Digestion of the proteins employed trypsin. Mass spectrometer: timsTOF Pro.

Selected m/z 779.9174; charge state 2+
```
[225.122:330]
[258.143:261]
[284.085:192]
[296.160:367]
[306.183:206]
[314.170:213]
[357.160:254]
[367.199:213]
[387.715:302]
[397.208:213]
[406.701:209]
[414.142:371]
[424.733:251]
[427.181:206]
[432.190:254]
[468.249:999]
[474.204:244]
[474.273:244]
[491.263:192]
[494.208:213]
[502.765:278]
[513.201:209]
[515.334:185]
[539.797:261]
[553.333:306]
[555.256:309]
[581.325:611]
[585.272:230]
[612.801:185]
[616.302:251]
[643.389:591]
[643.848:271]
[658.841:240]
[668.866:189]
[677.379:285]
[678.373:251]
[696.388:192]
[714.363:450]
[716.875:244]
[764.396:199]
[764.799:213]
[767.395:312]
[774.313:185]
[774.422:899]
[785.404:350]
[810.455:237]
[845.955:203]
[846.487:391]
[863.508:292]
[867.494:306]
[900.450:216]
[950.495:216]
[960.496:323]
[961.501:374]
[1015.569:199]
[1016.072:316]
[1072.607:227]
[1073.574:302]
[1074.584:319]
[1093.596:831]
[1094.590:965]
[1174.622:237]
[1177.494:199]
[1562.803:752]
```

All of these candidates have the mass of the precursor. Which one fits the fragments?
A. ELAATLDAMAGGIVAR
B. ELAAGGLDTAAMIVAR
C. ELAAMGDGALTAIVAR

ELAATLDAMAGGIVAR, option A. The counts of b and y ions that match are 11 for A, 3 for B and 3 for C.

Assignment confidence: secure, 99%
Marked peaks:
- 225.12: b(2)-H2O
- 296.16: b(3)-H2O
- 314.17: b(3)
- 367.20: b(4)-H2O
- 387.72: y(8)++
- 468.25: b(5)-H2O
- 515.33: y(5)
- 581.33: b(6)-H2O
- 643.39: y(7)
- 658.84: y(14)++
- 714.36: b(7)
- 767.40: b(8)-H2O
- 774.42: y(8)
- 785.40: b(8)
- 960.50: y(10)
- 961.50: y(10) isotope
- 1073.57: y(11)
- 1074.58: y(11) isotope
- 1174.62: y(12)